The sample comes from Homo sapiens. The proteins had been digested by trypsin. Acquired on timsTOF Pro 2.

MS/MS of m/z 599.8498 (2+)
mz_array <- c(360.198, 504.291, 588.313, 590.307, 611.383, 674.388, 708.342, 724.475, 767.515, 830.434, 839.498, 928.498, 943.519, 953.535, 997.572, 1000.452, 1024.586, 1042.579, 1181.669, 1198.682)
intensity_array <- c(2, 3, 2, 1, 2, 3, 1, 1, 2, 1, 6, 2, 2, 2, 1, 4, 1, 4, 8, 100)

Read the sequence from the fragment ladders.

The neutral mass calculated from the precursor m/z 599.8498 and charge 2+ is 1197.685 Da.

y series, read from the C-terminus, starting from water plus a proton (19.018):
y? 360.198: +341.180 = an unread stretch
y? 588.313: +228.115 = a gap that could be D + L/I, or E + V
y? 830.434: +242.121 = a gap that could be E + L/I, or K + N, or N + Q
y? 943.519: +113.085 = L/I
y? 1042.579: +99.060 = V
Last y -> MH+ (whole peptide): 156.11 = R

b series, read from the N-terminus, starting from a proton (1.007):
b? 611.383: +610.376 = an unread stretch
b? 724.475: +113.092 = L/I
b? 839.498: +115.023 = D
b? 953.535: +114.037 = N
b? 1024.586: +71.051 = A
MH+ less water exceeds the last b ion by 156.10, corresponding to R

Combined: RVL<gap 242.121>LDNAR. These steps give only the mass of each gap. I and L are not distinguished.

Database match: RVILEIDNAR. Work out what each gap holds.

242.121: LE, 242.127 by calculation
Its calculated mass is 1197.683 Da, and the precursor gives 1197.685.

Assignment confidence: very high, 99%
Marked peaks: 360.20 [y3], 588.31 [y5], 830.43 [y7], 943.52 [y8], 1042.58 [y9], 611.38 [b5], 724.48 [b6], 839.50 [b7], 953.54 [b8], 1024.59 [b9], 1198.68 [precursor]